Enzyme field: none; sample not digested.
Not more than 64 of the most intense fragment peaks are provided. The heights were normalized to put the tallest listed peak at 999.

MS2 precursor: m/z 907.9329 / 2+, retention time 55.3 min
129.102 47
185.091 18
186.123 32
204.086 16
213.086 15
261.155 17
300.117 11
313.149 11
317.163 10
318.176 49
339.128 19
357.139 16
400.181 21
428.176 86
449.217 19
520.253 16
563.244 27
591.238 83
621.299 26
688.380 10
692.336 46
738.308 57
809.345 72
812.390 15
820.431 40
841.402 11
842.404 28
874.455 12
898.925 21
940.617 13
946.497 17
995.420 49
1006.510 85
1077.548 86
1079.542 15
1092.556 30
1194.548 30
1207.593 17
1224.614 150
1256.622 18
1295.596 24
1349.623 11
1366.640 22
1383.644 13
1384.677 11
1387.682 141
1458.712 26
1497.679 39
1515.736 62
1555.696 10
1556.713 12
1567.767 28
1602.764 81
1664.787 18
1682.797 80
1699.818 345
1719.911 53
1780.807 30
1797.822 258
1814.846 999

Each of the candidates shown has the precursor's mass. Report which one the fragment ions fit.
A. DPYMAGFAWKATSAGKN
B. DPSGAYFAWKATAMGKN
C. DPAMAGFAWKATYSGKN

Choose B, DPSGAYFAWKATAMGKN. Per candidate, the matched b and y ions number 7 for A, 28 for B and 7 for C.

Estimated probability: 99%
Assigned peaks: a2 at 185.09 | int(GK) at 186.12 | b2 at 213.09 | y2 at 261.16 | b3 at 300.12 | int(PSGA) at 313.15 | int(MGK) at 317.16 | y3 at 318.18 | b4-H2O at 339.13 | b4 at 357.14 | a5 at 400.18 | b5 at 428.18 | y4 at 449.22 | y5 at 520.25 | a6 at 563.24 | b6 at 591.24 | y6 at 621.30 | y7 at 692.34 | b7 at 738.31 | b8 at 809.35 | y8 at 820.43 | y16-H2O++ at 841.40 | parent-H2O++ at 898.93 | b9 at 995.42 | y9 at 1006.51 | y10 at 1077.55 | b11 at 1194.55 | y11-NH3 at 1207.59 | y11 at 1224.61 | b12 at 1295.60 | b13 at 1366.64 | y12 at 1387.68 | y13 at 1458.71 | b14 at 1497.68 | y14 at 1515.74 | y15 at 1602.76 | b16-H2O at 1664.79 | b16 at 1682.80 | y16 at 1699.82 | parent at 1814.85